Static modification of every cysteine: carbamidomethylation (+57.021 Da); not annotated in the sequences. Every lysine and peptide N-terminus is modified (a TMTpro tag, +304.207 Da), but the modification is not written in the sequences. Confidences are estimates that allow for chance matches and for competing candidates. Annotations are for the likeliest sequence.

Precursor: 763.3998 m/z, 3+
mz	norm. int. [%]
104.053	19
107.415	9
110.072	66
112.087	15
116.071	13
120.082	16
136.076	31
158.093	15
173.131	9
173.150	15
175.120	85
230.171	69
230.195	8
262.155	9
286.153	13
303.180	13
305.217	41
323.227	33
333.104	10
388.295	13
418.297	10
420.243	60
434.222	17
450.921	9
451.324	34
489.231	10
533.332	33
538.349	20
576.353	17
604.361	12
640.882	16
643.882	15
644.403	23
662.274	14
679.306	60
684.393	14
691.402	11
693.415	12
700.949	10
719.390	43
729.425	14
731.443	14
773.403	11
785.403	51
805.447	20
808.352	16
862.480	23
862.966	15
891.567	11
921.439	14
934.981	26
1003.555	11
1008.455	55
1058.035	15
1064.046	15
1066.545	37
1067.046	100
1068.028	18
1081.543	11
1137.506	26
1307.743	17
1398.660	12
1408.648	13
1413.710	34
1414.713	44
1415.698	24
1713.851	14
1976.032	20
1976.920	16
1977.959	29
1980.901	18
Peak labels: 175.120 -> y1 +R; 303.180 -> y2 +Q; 434.222 -> y3 +M; 679.306 -> y5 +NM; 808.352 -> y6 +E; 921.439 -> y7 +L; 1008.455 -> y8 +S; 1137.506 -> y9 +E; 785.403 -> y10++ +K; 934.981 -> y13++ +LAD; 420.243 -> b1 +D; 533.332 -> b2 +L; 604.361 -> b3 +A; 719.390 -> b4 +D; 576.353 -> b5++ +K; 640.882 -> b6++ +E; 684.393 -> b7++ +S; 805.447 -> b9++ +LE; 862.480 -> b10++ +N; 158.093 -> y1-NH3; 286.153 -> y2-NH3; 662.274 -> y5-NH3; 691.402 -> a4; 104.053 -> imm M; 112.087 -> imm R-NH3; 305.217 -> cleaved tag
Sequences that fit:
* DLADKESLENMMQR 0.90
Formula: C83[13C]14H164N22[15N]4O32S2
Monoisotopic mass: 2287.1797 Da
From protein: Citron Rho-interacting kinase (Cit, P49025)
Precursor neutral mass: 2287.178 Da

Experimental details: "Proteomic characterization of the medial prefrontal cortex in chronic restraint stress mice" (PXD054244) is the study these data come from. Species: Mus musculus. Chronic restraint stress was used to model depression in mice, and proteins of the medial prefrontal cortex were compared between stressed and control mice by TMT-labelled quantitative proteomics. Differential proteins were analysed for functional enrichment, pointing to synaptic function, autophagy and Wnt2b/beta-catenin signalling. Experimental condition: material: medial prefrontal cortex. The digest was prepared with trypsin. These spectra were measured on Orbitrap Fusion Lumos.